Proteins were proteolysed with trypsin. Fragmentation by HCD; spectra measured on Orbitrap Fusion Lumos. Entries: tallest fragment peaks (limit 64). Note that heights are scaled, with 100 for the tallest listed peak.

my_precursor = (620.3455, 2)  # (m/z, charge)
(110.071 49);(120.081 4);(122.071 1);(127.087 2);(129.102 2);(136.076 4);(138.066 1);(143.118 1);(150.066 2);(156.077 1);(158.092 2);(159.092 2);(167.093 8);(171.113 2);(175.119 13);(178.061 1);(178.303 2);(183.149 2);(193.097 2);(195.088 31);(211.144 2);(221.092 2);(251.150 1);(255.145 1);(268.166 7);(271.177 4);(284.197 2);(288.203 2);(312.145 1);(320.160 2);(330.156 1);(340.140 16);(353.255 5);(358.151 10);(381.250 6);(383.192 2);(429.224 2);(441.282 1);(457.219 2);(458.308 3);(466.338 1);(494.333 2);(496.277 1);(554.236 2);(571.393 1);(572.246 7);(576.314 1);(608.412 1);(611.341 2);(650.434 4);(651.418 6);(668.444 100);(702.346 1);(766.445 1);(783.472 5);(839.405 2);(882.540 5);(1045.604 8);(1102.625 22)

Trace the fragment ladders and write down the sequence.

In neutral form, the 2+ precursor at m/z 620.3455 has a mass of 1238.676 Da.

We read the y series from the C-terminus, starting from water plus a proton (19.018):
y1 175.119: +156.101 = R
y2 288.203: +113.084 = L/I
y4 458.308: +170.105 = tentatively A + V, or G + L/I, order unknown
y5 571.393: +113.085 = L/I
y6 668.444: +97.051 = P
y7 783.472: +115.028 = D
y8 882.540: +99.068 = V
y9 1045.604: +163.064 = Y
y10 1102.625: +57.021 = G
From the final y ion to the whole peptide (MH+): 137.06 = H

Take a proton (1.007) as the start and read the b series from the N-terminus:
b2 195.088: +194.081 = tentatively G + H, order unknown
b3 358.151: +163.063 = Y
b4 457.219: +99.068 = V
b5 572.246: +115.027 = D
b? 839.405: +267.159 = a stretch of undetermined residues
What remains between the final b ion and the whole peptide (MH+, less water)? 382.27 = a stretch of undetermined residues

Across the two ladders, b 839.405 to the complement of y 458.308: 57.02 = G
Across the two ladders, b 839.405 to the complement of y 288.203: 113.08 = L/I

Assigned peptide HGYVDPLGILR, theoretical mass 1238.677 Da. The mass differences alone cannot distinguish L from I.

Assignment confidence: very strong
Interpreted peaks: 175.119 (y_1+) | 288.203 (y_2+) | 458.308 (y_4+) | 571.393 (y_5+) | 668.444 (y_6+) | 783.472 (y_7+) | 882.540 (y_8+) | 1045.604 (y_9+) | 1102.625 (y_10+) | 195.088 (b_2+) | 358.151 (b_3+) | 457.219 (b_4+) | 572.246 (b_5+) | 839.405 (b_8+) | 158.092 (y_1-NH3+) | 271.177 (y_2-NH3+) | 441.282 (y_4-NH3+) | 651.418 (y_6-NH3+) | 766.445 (y_7-NH3+) | 340.140 (b_3-H2O+) | 554.236 (b_5-H2O+) | 167.093 (a_2+) | 330.156 (a_3+) | 429.224 (a_4+) | 611.341 (p-H2O++) | 143.118 (int LG-CO) | 171.113 (int LG) | 183.149 (int PL-CO) | 193.097 (int GY-CO) | 211.144 (int PL) | 221.092 (int GY) | 268.166 (int PLG) | 284.197 (int LGI) | 320.160 (int GYV) | 381.250 (int PLGI) | 383.192 (int DPLG) | 494.333 (int PLGIL) | 110.071 (imm H) | 136.076 (imm Y)